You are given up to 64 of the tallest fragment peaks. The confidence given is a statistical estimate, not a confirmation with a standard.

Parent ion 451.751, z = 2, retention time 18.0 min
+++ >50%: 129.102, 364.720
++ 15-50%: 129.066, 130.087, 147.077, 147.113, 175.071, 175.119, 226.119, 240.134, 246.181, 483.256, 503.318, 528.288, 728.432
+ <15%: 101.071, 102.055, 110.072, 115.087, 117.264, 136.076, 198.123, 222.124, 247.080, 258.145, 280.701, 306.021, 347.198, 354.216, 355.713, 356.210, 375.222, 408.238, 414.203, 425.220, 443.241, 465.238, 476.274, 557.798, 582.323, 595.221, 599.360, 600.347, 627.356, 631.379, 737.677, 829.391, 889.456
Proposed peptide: SSPQKEVK [99%]
Calculated monoisotopic mass: 901.4869 Da
Neutral mass: 901.487 Da
Peak identities: {"imm. Q": 101.071, "imm. E": 102.055, "y1-H2O+": 129.102, "y1-NH3+": 130.087, "a2+": 147.077, "y1+": 147.113, "b2+": 175.071, "int(PQ-CO)": 198.123, "int(PQ)": 226.119, "int(KE-H2O)": 240.134, "y2+": 246.181, "int(KE)": 258.145, "int(PQK)": 354.216, "y6-H2O++": 355.713, "y6-NH3++": 356.210, "y6++": 364.720, "y3+": 375.222, "y7++": 408.238, "p-NH3++": 443.241, "int(PQKE)": 483.256, "y4+": 503.318, "int(PQKEV)": 582.323, "y5+": 631.379, "y6+": 728.432}

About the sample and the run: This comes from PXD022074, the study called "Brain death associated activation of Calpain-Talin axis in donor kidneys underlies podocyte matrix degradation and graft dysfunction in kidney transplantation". Sample source (organism): Homo sapiens. Conditions of this sample: run type: fraction series; material: kidney cortex biopsy, pooled; fraction: gel slice 14. For digestion, trypsin was used. MS instrument: Q Exactive HF.